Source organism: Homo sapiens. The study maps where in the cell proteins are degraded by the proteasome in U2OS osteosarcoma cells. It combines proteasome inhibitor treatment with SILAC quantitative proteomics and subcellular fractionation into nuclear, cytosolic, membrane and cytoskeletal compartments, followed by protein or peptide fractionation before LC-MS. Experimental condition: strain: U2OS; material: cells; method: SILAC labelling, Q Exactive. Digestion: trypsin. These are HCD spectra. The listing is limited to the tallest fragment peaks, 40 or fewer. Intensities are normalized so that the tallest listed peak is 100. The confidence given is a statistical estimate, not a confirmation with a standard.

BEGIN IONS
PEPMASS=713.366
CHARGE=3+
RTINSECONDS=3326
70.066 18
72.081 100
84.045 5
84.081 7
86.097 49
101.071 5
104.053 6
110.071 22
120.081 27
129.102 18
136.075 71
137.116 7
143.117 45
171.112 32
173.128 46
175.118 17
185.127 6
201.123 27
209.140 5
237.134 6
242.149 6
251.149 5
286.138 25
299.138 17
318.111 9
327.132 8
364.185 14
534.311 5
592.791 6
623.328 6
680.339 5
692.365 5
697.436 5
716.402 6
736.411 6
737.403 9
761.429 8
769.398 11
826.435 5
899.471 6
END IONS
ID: VADMALHYANKYNIM[+15.9949]LVR
Confidence: 0.90
Calculated monoisotopic mass: 2137.0813 Da
Explained intensity: 63%
Source protein: T-complex protein 1 subunit theta (CCT8, P50990)
Position in protein: 297-314
Protein's organism: Homo sapiens
Precursor neutral mass: 2137.076 Da
Peak labels: 72.08 [immonium V], 84.08 [immonium K-NH3], 86.10 [immonium L/I], 104.05 [immonium M], 110.07 [immonium H], 136.08 [immonium Y], 143.12 [a2], 171.11 [b2], 175.12 [y1], 185.13 [AL internal], 251.15 [LH internal], 286.14 [b3], 318.11 [ADM internal], 680.34 [y17^3], 697.44 [y6-CH4SO], 737.40 [y12-CH4SO^2], 761.43 [y6], 769.40 [y12^2]